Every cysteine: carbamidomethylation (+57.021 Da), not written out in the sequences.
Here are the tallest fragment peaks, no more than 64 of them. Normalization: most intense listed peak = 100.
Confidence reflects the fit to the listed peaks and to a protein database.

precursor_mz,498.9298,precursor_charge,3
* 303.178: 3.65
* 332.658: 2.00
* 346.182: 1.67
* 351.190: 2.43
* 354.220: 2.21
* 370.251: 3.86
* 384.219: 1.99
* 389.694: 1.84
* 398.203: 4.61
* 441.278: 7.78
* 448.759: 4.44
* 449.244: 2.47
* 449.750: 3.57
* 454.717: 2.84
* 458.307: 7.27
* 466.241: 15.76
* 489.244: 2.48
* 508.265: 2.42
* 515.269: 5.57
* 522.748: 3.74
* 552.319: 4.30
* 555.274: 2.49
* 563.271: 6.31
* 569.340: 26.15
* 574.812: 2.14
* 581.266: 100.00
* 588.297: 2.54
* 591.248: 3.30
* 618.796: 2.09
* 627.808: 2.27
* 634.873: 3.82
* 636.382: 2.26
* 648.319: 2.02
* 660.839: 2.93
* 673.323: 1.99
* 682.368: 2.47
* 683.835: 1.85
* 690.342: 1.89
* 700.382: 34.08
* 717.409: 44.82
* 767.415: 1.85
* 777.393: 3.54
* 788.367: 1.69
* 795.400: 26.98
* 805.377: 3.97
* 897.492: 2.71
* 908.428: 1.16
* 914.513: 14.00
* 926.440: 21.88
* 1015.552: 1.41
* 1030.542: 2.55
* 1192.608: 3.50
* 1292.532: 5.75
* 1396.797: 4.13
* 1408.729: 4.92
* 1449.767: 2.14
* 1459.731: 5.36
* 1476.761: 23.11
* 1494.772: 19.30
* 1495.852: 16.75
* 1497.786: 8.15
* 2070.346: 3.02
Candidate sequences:
1) KLQAQMK(+86.04)DYQR, probability 90%
Precursor error: +1.0 ppm; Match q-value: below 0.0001; Protein: Myosin-10 (Myh10, Q61879); Position in protein: 1649-1659; Organism: Mus musculus; Measured neutral mass: 1493.768 Da; Order not shown by the fragments: L2-Q3
Peak identities:
* 303.178: 3.65 y2
* 332.658: 2.00 none
* 346.182: 1.67 int MK(+86.04)
* 351.190: 2.43 none
* 354.220: 2.21 none
* 370.251: 3.86 none
* 384.219: 1.99 none
* 389.694: 1.84 y5-NH3^2
* 398.203: 4.61 y5^2
* 441.278: 7.78 b4
* 448.759: 4.44 b7-H2O^2
* 449.244: 2.47 b7-NH3^2
* 449.750: 3.57 none
* 454.717: 2.84 y6-H2O^2
* 458.307: 7.27 none
* 466.241: 15.76 y3
* 489.244: 2.48 none
* 508.265: 2.42 none
* 515.269: 5.57 b8^2
* 522.748: 3.74 none
* 552.319: 4.30 b5-NH3
* 555.274: 2.49 none
* 563.271: 6.31 y8^2
* 569.340: 26.15 b5
* 574.812: 2.14 none
* 581.266: 100.00 y4
* 588.297: 2.54 b9-NH3^2
* 591.248: 3.30 none
* 618.796: 2.09 none
* 627.808: 2.27 none
* 634.873: 3.82 none
* 636.382: 2.26 none
* 648.319: 2.02 none
* 660.839: 2.93 b10^2
* 673.323: 1.99 none
* 682.368: 2.47 b6-H2O
* 683.835: 1.85 y10^2
* 690.342: 1.89 none
* 700.382: 34.08 b6
* 717.409: 44.82 none
* 767.415: 1.85 none
* 777.393: 3.54 y5-H2O
* 788.367: 1.69 none
* 795.400: 26.98 y5
* 805.377: 3.97 none
* 897.492: 2.71 b7-NH3
* 908.428: 1.16 y6-H2O
* 914.513: 14.00 b7
* 926.440: 21.88 y6
* 1015.552: 1.41 none
* 1030.542: 2.55 none
* 1192.608: 3.50 b9
* 1292.532: 5.75 none
* 1396.797: 4.13 none
* 1408.729: 4.92 none
* 1449.767: 2.14 none
* 1459.731: 5.36 none
* 1476.761: 23.11 none
* 1494.772: 19.30 precursor
* 1495.852: 16.75 none
* 1497.786: 8.15 none
* 2070.346: 3.02 none

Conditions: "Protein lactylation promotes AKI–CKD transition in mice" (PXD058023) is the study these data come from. The origin of the sample is Mus musculus. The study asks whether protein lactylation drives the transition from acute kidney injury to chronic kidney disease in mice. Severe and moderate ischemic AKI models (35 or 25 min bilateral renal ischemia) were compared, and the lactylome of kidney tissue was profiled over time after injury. Experimental condition: material: kidney. enzyme=trypsin. The mass spectrometer used for acquisition was timsTOF Pro. The software merged each recognised isotope cluster into one peak at charge 1.